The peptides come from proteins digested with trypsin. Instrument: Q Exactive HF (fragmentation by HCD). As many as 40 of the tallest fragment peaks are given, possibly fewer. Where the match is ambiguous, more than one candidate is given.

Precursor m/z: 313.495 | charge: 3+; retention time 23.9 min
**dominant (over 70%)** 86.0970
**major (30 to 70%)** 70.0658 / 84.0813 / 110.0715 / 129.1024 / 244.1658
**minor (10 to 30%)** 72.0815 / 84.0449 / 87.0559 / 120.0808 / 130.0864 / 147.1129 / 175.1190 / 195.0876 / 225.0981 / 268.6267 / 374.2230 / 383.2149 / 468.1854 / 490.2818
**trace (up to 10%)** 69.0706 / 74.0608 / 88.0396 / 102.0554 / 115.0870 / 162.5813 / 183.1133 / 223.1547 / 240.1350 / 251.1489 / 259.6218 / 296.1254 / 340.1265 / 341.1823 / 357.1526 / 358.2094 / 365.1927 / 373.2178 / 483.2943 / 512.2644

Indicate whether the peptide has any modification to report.
No, none to report.

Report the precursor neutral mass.
That works out to 937.463 Da: (m/z − 1.00728) × 3.

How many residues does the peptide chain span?
It has 8 residues.

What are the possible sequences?
#1 SHDQLNPK (very high)

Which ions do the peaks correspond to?
- imm. L/I, 86.0970
- imm. K-NH3, 84.0813
- imm. H, 110.0715
- imm. P, 70.0658
- y1-H2O, 129.1024
- y2, 244.1658
- y1, 147.1129
- imm. Q-NH3, 84.0449
- b4, 468.1854
- y1-NH3, 130.0864
- imm. N, 87.0559
- b2, 225.0981
- y3, 358.2094
- b3, 340.1265
- y1²⁺, 74.0608
- imm. D, 88.0396
- y3-NH3, 341.1823

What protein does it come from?
ATP-dependent DNA helicase DDX31 (DDX31, Q9H8H2), residues 449 to 456.

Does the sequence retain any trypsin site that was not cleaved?
Count: 0.

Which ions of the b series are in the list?
b2, b3 and b4.

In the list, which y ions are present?
y1, y2 and y3.